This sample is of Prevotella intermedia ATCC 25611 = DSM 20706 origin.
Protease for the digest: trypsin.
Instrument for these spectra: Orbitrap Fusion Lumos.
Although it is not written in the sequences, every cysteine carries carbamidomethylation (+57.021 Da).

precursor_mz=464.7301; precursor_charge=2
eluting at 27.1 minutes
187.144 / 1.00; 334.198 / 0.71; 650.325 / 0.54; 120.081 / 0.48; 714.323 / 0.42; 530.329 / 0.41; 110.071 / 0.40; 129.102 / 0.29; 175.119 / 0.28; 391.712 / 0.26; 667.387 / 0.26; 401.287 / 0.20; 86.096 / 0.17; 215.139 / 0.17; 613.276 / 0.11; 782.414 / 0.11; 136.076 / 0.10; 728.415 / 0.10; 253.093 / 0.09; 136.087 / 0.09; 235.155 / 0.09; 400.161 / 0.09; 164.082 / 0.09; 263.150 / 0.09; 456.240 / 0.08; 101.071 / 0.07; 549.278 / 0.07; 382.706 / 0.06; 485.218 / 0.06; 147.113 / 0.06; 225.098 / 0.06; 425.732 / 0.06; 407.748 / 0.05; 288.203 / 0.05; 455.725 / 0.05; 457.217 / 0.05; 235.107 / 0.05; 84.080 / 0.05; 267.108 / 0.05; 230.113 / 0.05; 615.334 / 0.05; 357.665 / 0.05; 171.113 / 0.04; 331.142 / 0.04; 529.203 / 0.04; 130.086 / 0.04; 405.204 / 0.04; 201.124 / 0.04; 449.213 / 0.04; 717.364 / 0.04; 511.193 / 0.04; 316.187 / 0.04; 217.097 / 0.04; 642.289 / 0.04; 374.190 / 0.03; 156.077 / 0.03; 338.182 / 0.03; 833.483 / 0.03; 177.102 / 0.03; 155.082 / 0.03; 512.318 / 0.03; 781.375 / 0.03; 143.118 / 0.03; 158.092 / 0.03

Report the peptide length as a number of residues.
7 residues.

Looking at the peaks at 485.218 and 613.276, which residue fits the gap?
A gap of 128.058 fits glutamine (Q), residue mass 128.059.

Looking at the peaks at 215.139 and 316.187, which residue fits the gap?
The match is threonine (T): gap 101.048, residue mass 101.048.

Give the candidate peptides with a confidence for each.
TLTQM(+15.99)YR [0.99]

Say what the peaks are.
m/z 86.096: immonium L/I
m/z 101.071: immonium Q
m/z 136.076: immonium Y
m/z 158.092: y1-NH3
m/z 175.119: y1
m/z 187.144: a2
m/z 215.139: b2
m/z 316.187: b3
m/z 338.182: y2
m/z 357.665: y5^2
m/z 405.204: y6-H2O^2
m/z 455.725: prec-H2O^2
m/z 485.218: y3
m/z 549.278: y4-CH4SO
m/z 613.276: y4
m/z 650.325: y5-CH4SO
m/z 714.323: y5